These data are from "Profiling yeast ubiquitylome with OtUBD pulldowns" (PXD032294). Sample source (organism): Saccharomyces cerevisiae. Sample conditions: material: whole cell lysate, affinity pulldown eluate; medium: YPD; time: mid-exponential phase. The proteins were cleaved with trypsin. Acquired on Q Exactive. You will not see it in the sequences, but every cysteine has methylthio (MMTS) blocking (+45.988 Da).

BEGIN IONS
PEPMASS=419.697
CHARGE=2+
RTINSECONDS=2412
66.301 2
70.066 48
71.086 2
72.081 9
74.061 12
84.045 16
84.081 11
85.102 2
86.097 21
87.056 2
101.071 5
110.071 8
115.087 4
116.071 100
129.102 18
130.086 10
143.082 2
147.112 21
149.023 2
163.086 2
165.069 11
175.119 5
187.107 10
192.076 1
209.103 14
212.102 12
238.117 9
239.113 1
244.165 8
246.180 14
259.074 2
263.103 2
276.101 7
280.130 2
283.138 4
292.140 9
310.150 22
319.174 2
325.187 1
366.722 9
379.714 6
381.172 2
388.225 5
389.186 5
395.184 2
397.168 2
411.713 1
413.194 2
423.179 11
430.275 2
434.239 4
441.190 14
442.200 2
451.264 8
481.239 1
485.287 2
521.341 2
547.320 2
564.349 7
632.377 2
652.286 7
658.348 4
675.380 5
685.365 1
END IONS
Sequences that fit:
1) AHTMPNAP (0.98)
Formula: C35H55N11O11S
Calculated mass: 837.3803 Da
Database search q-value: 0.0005
Protein match: Ammonia transport outward protein 3 (ATO3, Q12359)
Protein positions: 268-275
Precursor neutral mass: 837.379 Da
Fragment ions:
116.071	y1
187.107	y2
209.103	b2
310.150	b3
441.190	b4
652.286	b6
283.138	y3-H2O
381.172	y4-NH3
292.140	b3-H2O
423.179	b4-H2O
413.194	a4
212.102	int(PN)
239.113	int(HT)
70.066	P immonium
74.061	T immonium
87.056	N immonium
110.071	H immonium